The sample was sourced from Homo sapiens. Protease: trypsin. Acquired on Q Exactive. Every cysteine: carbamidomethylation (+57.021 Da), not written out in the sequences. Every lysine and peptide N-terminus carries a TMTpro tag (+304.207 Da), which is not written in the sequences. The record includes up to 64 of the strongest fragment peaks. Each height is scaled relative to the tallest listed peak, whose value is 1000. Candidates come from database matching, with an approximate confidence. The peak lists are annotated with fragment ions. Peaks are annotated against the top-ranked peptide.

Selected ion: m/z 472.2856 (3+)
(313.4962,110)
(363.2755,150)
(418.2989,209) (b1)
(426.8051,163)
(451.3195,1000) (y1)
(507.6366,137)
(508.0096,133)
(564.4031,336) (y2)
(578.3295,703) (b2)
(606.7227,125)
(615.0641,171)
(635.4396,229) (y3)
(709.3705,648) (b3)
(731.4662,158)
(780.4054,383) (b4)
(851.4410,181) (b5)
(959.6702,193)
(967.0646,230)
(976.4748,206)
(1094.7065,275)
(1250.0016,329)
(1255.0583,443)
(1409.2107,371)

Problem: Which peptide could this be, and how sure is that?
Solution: LCMAALK [0.99]

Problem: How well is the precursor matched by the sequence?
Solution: Theory gives m/z 472.2850; the error is then +1.2 ppm.

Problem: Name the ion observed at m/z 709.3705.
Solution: What appears at m/z 709.3705 is b3, namely the first 3 residues (LCM), charge 1+.

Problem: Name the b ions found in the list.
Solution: b1, b2, b3, b4 and b5.

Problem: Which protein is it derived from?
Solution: Vitamin D-binding protein (GC, P02774), residues 121 to 127; the same sequence is also encoded elsewhere (other genes: 1).